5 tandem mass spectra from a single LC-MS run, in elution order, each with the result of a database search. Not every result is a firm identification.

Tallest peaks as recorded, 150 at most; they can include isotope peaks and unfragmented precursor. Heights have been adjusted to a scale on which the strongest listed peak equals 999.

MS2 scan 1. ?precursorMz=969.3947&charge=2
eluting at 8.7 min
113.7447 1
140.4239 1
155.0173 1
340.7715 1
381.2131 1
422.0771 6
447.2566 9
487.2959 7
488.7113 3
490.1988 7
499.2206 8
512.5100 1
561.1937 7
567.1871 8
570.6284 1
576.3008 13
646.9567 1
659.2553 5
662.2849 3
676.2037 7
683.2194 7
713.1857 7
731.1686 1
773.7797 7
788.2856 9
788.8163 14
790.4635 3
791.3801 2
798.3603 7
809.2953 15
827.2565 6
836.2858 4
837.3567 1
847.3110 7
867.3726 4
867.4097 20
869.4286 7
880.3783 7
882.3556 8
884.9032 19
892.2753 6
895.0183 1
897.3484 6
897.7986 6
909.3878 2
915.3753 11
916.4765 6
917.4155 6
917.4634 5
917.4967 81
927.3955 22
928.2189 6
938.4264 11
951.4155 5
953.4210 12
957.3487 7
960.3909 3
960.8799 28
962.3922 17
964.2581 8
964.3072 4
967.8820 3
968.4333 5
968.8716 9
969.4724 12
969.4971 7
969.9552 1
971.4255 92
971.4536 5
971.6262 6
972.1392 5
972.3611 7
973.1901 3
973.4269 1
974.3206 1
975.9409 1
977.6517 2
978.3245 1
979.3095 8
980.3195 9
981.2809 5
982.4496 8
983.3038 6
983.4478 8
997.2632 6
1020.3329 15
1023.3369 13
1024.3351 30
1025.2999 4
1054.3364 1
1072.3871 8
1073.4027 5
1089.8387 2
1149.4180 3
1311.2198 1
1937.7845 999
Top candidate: VFDHC(cam)C(cam)HN(deam)GAYEGSGVK - 60%
Peak labels: 447.2566 (y5) | 499.2206 (b4) | 576.3008 (y6) | 659.2553 (b5) | 788.8163 (y14++) | 809.2953 (b14-H2O++) | 867.4097 (y9) | 960.3909 (p-H2O++) | 960.8799 (p-NH3++) | 982.4496 (y10) | 983.4478 (y10 13C) | 1054.3364 (b8-NH3) | 1937.7845 (p)

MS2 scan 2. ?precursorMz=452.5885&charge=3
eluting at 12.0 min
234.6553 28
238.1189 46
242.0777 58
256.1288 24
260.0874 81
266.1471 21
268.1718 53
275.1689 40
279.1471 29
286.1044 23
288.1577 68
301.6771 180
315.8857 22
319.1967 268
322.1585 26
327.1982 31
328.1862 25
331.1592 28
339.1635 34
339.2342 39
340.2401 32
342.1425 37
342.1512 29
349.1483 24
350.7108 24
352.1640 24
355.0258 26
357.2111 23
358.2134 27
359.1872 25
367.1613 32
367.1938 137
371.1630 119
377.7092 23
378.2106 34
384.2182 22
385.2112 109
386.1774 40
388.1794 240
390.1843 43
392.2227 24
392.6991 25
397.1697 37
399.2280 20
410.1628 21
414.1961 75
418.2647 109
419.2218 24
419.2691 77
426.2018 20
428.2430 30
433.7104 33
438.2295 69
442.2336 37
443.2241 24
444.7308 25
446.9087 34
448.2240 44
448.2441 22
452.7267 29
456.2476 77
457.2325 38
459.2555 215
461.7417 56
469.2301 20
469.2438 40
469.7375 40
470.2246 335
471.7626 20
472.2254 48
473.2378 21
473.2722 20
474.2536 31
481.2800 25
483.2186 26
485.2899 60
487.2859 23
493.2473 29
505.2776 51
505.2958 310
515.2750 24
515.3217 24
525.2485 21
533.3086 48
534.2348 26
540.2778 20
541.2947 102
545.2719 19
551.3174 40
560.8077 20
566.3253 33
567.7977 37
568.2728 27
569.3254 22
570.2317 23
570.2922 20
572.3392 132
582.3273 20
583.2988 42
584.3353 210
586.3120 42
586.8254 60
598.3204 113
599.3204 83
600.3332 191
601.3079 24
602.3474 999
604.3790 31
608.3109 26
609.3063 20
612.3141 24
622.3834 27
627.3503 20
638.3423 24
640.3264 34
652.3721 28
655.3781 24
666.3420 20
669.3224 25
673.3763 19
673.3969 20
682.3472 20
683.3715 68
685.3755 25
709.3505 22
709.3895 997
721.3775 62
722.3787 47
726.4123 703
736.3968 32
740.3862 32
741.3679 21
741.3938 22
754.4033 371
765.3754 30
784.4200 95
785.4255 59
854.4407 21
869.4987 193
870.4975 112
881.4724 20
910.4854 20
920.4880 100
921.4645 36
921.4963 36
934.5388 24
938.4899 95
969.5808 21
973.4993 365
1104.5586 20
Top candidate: KGSDVLT(-h2o)APSVTAK - 85%
Mass error: -1.4 ppm
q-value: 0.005
Peak labels: 242.0777 (int. GSD-H2O) | 256.1288 (b3-NH3) | 260.0874 (int. GSD) | 301.6771 (y6++) | 319.1967 (y3) | 328.1862 (y7-H2O++) | 339.1635 (int. T(-h2o)APS) | 377.7092 (b8++) | 388.1794 (b4) | 418.2647 (y4) | 446.9087 (p-NH3+++) | 469.2438 (b5-H2O) | 470.2246 (b5-NH3) | 487.2859 (y5-H2O) | 505.2958 (y5) | 560.8077 (b12-H2O++) | 572.3392 (a6) | 582.3273 (b6-H2O) | 583.2988 (b6-NH3) | 584.3353 (y6-H2O) | 600.3332 (b6) | 602.3474 (y6) | 655.3781 (y7-H2O) | 666.3420 (b7-NH3) | 673.3763 (y7) | 683.3715 (b7) | 726.4123 (a8) | 736.3968 (b8-H2O) | 754.4033 (b8) | 869.4987 (y9) | 870.4975 (y9 13C) | 920.4880 (b10-H2O) | 921.4645 (b10-NH3) | 921.4963 (b10-H2O 13C) | 938.4899 (b10)

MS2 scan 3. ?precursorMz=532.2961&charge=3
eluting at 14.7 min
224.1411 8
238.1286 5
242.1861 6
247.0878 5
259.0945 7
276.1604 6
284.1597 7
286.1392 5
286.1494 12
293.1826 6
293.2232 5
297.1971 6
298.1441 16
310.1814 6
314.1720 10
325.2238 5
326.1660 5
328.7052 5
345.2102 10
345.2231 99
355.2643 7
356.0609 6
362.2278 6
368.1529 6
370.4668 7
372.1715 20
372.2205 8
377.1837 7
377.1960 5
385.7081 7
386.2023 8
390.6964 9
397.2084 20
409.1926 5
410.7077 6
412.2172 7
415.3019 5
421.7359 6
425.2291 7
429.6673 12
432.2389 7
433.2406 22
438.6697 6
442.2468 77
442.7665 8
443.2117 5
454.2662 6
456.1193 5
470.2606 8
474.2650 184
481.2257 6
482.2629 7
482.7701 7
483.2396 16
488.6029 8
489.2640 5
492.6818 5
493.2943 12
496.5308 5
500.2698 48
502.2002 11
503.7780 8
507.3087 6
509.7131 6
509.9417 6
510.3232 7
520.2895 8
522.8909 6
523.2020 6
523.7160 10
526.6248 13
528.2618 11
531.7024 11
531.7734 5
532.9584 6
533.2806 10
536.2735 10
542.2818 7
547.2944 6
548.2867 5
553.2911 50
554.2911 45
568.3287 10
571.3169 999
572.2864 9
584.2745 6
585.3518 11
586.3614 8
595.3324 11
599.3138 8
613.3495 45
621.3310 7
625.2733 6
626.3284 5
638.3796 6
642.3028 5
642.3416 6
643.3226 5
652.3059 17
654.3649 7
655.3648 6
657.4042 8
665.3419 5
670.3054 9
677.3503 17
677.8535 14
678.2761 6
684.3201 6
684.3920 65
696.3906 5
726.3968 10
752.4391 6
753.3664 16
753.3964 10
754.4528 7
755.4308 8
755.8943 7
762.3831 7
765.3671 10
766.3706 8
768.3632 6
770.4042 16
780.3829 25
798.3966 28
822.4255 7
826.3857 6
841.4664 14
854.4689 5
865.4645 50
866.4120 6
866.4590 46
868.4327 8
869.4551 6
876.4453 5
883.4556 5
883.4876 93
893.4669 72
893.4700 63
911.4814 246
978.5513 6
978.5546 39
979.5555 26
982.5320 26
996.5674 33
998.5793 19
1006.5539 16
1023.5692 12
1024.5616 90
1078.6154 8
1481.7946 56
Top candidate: IKEEIAAS(-h2o)SLPEAVR - 40%; or IKEEIAASS(-h2o)LPEAVR - 35%
The fragments leave the site open.
Peak labels, assuming the first: 242.1861 (b2) | 314.1720 (int. EIA) | 345.2231 (y3) | 397.2084 (int. PEAV) | 412.2172 (y8-NH3++) | 443.2117 (int. EEIA) | 474.2650 (y4) | 482.2629 (b4-H2O) | 483.2396 (b4-NH3) | 500.2698 (b4) | 503.7780 (b10-H2O++) | 526.6248 (p-NH3+++) | 571.3169 (y5) | 613.3495 (b5) | 677.3503 (y13++) | 677.8535 (y13++ 13C) | 684.3920 (b6) | 755.4308 (b7) | 883.4876 (a9) | 893.4700 (b9-H2O) | 911.4814 (b9) | 982.5320 (y10) | 996.5674 (a10) | 1006.5539 (b10-H2O) | 1024.5616 (b10) | 1481.7946 (y14)

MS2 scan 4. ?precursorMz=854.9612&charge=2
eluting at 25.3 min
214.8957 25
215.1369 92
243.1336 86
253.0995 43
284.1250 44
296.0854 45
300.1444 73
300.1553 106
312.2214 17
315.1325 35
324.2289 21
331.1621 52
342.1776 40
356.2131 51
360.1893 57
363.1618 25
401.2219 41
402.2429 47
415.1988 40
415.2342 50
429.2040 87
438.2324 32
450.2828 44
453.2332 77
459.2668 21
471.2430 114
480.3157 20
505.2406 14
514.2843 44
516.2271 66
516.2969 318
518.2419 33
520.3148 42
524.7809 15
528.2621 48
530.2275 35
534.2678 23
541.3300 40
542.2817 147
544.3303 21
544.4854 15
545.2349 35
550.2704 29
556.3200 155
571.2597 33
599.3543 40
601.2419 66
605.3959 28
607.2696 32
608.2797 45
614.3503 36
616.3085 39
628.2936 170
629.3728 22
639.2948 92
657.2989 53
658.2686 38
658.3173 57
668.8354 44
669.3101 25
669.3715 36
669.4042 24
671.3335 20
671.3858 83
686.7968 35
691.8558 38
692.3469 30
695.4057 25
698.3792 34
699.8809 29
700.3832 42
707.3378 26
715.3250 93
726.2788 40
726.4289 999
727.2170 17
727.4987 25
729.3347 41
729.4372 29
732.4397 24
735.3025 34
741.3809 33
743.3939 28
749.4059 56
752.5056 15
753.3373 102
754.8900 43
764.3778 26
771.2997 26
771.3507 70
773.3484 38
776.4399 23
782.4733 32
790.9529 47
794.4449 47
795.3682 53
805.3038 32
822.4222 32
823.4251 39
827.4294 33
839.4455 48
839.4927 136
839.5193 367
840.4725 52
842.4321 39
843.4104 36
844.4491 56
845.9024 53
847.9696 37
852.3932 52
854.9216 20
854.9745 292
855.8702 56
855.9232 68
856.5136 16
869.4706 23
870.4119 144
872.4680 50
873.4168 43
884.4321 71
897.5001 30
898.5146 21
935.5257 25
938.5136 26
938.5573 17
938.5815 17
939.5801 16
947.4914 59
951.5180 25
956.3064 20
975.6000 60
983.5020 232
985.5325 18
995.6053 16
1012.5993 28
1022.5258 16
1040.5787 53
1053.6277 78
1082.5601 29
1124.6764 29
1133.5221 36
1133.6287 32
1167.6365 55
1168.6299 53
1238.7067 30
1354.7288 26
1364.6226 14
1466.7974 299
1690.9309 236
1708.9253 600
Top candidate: EILDAN(deam)GGVLPLPMIR - 90%
Mass error: -8.8 ppm
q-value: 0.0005
Peak labels: 215.1369 (a2) | 243.1336 (b2) | 300.1553 (int. LDA) | 324.2289 (int. LPL) | 356.2131 (b3) | 453.2332 (b4-H2O) | 471.2430 (b4) | 514.2843 (a5) | 516.2969 (y4) | 542.2817 (b5) | 629.3728 (y5) | 639.2948 (b6-H2O) | 657.2989 (b6) | 668.8354 (y13-NH3++) | 726.4289 (y6) | 753.3373 (b8-H2O) | 771.3507 (b8) | 839.5193 (y7) | 852.3932 (b9-H2O) | 870.4119 (b9) | 938.5815 (y8) | 939.5801 (y8 13C) | 983.5020 (b10) | 995.6053 (y9) | 1167.6365 (y11) | 1168.6299 (y11 13C) | 1238.7067 (y12) | 1466.7974 (y14) | 1708.9253 (p)

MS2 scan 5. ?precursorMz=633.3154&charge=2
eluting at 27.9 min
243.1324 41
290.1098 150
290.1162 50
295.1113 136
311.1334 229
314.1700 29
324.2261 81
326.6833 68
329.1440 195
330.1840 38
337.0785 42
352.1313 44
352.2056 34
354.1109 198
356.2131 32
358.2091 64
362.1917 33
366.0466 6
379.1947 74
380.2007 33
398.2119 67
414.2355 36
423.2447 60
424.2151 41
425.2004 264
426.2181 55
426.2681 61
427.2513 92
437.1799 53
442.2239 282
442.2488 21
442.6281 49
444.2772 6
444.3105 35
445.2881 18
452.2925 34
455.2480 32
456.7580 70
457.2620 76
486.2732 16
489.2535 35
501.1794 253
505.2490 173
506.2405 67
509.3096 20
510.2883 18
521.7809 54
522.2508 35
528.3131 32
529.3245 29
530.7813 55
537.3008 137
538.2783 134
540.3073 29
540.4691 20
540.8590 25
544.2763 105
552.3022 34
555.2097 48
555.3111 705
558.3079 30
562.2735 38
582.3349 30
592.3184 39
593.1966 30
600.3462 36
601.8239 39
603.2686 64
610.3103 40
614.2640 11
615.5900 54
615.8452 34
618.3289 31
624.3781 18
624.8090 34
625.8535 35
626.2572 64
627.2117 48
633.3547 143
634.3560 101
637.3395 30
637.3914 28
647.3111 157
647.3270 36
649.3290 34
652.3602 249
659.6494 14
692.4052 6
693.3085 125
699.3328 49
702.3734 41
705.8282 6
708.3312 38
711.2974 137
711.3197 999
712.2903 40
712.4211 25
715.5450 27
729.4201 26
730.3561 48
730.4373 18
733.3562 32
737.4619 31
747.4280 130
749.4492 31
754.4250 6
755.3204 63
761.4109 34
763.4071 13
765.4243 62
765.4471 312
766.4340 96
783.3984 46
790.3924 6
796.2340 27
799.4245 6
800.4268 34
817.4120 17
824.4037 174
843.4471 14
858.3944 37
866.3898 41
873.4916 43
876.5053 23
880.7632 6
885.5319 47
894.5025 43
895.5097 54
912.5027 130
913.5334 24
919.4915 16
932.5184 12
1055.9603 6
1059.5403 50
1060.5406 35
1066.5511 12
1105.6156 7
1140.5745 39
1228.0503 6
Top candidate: QAELLPIFM(ox)GM - 98%
Mass error: -2.6 ppm
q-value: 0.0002
Peak labels: 243.1324 (int. EL) | 290.1162 (y3-CH4SO) | 295.1113 (int. FM(ox)) | 311.1334 (b3-H2O) | 314.1700 (int. AEL) | 324.2261 (int. LLP) | 329.1440 (b3) | 352.1313 (int. FM(ox)G) | 354.1109 (y3) | 356.2131 (int. ELL) | 358.2091 (int. PIF) | 424.2151 (b4-H2O) | 425.2004 (b4-NH3) | 427.2513 (int. AELL) | 437.1799 (y4-CH4SO) | 442.2239 (b4) | 501.1794 (y4) | 537.3008 (b5-H2O) | 538.2783 (b5-NH3) | 555.3111 (b5) | 614.2640 (y5) | 624.8090 (p-NH3++) | 652.3602 (b6) | 711.3197 (y6) | 747.4280 (b7-H2O) | 765.4471 (b7) | 824.4037 (y7) | 894.5025 (b8-H2O) | 912.5027 (b8) | 1059.5403 (b9) | 1060.5406 (b9 13C)

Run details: The sample material stems from Akkermansia muciniphila ATCC BAA-835. Recorded for this sample: strain: ATCC BAA-835; treatment: monoculture; medium: BHI base medium; material: cell pellet; time: 24 h. The proteins had been digested by trypsin. Analysis was carried out on timsTOF Pro.